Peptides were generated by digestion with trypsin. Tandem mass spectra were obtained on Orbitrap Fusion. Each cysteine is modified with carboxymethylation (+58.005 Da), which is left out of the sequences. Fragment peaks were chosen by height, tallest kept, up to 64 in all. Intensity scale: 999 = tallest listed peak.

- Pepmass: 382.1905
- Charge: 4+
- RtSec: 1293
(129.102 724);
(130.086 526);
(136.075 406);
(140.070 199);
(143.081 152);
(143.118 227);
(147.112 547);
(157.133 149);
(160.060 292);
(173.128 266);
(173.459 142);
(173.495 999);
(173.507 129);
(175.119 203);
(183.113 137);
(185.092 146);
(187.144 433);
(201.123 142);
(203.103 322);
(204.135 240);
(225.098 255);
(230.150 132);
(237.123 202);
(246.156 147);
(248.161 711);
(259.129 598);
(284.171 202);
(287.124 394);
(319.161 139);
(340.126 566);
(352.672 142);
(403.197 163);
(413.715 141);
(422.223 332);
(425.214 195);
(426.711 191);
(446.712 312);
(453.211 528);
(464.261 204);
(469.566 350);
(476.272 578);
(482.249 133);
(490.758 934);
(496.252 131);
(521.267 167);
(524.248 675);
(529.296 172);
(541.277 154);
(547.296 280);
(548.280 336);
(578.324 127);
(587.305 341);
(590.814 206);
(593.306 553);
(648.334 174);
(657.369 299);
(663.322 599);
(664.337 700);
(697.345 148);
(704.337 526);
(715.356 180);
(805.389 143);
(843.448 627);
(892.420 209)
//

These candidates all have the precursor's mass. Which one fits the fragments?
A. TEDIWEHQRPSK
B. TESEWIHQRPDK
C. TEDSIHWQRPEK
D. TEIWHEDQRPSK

TEDSIHWQRPEK (C). Per candidate, the matched b and y ions number 3 for A, 2 for B, 8 for C and 2 for D.

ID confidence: 99%
Peak annotations:
y1 +K 147.11
y5 657.37
y6 +W 843.45
y6++ 422.22
y7++ +H 490.76
y8++ +I 547.30
y9++ +S 590.81
y10++ +D 648.33
y1-H2O 129.10
y1-NH3 130.09
y2-NH3 259.13
y6-NH3++ 413.72
y7-NH3++ 482.25
y11-NH3++ 704.34
a2 203.10
int DSIH 453.21